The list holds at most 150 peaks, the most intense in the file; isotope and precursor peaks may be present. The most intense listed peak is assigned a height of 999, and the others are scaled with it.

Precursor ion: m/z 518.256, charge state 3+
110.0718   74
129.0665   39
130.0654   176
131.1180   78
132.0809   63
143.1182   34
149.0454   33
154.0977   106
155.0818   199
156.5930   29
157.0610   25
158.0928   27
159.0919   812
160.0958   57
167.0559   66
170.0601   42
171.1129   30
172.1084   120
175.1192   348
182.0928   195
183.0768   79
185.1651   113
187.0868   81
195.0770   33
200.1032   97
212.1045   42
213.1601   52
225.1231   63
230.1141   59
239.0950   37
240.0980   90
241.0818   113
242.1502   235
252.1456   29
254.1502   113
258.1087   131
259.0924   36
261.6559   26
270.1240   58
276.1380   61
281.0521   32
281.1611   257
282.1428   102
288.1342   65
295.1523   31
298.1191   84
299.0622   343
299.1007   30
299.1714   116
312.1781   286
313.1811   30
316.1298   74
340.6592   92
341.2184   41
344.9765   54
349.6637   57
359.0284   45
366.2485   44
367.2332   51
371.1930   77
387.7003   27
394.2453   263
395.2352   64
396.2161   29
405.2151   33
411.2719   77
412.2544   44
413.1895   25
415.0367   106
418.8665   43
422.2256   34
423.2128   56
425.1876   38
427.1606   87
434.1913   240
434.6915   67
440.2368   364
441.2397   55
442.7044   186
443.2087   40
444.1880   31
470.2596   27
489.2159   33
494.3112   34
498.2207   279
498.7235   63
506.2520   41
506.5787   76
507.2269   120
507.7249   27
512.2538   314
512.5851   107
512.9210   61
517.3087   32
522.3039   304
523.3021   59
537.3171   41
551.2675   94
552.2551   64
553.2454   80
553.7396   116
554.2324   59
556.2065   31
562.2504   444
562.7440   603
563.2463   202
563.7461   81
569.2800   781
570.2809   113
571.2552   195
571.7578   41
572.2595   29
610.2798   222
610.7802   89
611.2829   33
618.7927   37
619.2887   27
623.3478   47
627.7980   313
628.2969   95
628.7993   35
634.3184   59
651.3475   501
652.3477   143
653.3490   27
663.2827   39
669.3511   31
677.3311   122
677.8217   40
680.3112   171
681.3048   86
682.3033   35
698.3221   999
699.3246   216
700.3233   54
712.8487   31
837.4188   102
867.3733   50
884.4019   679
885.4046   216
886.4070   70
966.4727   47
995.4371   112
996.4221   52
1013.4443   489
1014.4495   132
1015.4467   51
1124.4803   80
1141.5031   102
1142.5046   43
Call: QAVLQEWEEQHR, probability 99%
Explained intensity: 80% | Backbone bonds with an ion: 11 of 11 | Organism: Homo sapiens | Residues whose order the peaks leave open: none
Marked peaks: 175.1192 -> y1; 312.1781 -> y2; 156.5930 -> y2^2; 440.2368 -> y3; 569.2800 -> y4; 698.3221 -> y5; 349.6637 -> y5^2; 884.4019 -> y6; 442.7044 -> y6^2; 1013.4443 -> y7; 507.2269 -> y7^2; 1141.5031 -> y8; 571.2552 -> y8^2; 627.7980 -> y9^2; 418.8665 -> y9^3; 677.3311 -> y10^2; 712.8487 -> y11^2; 200.1032 -> b2; 299.1714 -> b3; 412.2544 -> b4; 669.3511 -> b6; 158.0928 -> y1-NH3; 295.1523 -> y2-NH3; 422.2256 -> y3-H2O; 423.2128 -> y3-NH3; 551.2675 -> y4-H2O; 552.2551 -> y4-NH3; 276.1380 -> y4-H2O^2; 680.3112 -> y5-H2O; 340.6592 -> y5-H2O^2; 867.3733 -> y6-NH3; 434.1913 -> y6-NH3^2; 995.4371 -> y7-H2O; 996.4221 -> y7-NH3; 498.2207 -> y7-H2O^2; 1124.4803 -> y8-NH3; 562.2504 -> y8-H2O^2; 562.7440 -> y8-NH3^2; 618.7927 -> y9-H2O^2; 182.0928 -> b2-H2O; 183.0768 -> b2-NH3; 281.1611 -> b3-H2O; 282.1428 -> b3-NH3; 394.2453 -> b4-H2O; 522.3039 -> b5-H2O; 651.3475 -> b6-H2O; 837.4188 -> b7-H2O; 966.4727 -> b8-H2O; 172.1084 -> a2; 512.2538 -> precursor-H2O^3; 143.1182 -> int(AV-CO); 171.1129 -> int(AV); 185.1651 -> int(VL-CO); 213.1601 -> int(VL); 230.1141 -> int(QE-CO); 240.0980 -> int(QE-H2O); 241.0818 -> int(EE-H2O); 242.1502 -> int(LQ); 258.1087 -> int(QE); 259.0924 -> int(EE); 288.1342 -> int(EW-CO); 298.1191 -> int(EW-H2O); 316.1298 -> int(EW); 341.2184 -> int(VLQ); 371.1930 -> int(LQE); 444.1880 -> int(QEW); 470.2596 -> int(VLQE); 110.0718 -> Imm-H; 159.0919 -> Imm-W; 160.0958 -> Imm-W iso1; 313.1811 -> y2 iso1; 434.6915 -> y6-NH3^2 iso1; 441.2397 -> y3 iso1; 443.2087 -> y6^2 iso1; 498.7235 -> y7-H2O^2 iso1; 507.7249 -> y7^2 iso1; 512.5851 -> precursor-H2O^3 iso1; 512.9210 -> precursor-H2O^3 iso2; 523.3021 -> b5-H2O iso1; 563.2463 -> y8-NH3^2 iso1; 563.7461 -> y8-NH3^2 iso2; 570.2809 -> y4 iso1; 571.7578 -> y8^2 iso1; 572.2595 -> y8^2 iso2; 619.2887 -> y9-H2O^2 iso1; 628.2969 -> y9^2 iso1; 628.7993 -> y9^2 iso2; 652.3477 -> b6-H2O iso1; 653.3490 -> b6-H2O iso2; 699.3246 -> y5 iso1; 700.3233 -> y5 iso2; 885.4046 -> y6 iso1; 886.4070 -> y6 iso2; 1014.4495 -> y7 iso1; 1015.4467 -> y7 iso2; 1142.5046 -> y8 iso1

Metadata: This one is from Homo sapiens. Fragmentation | HCD.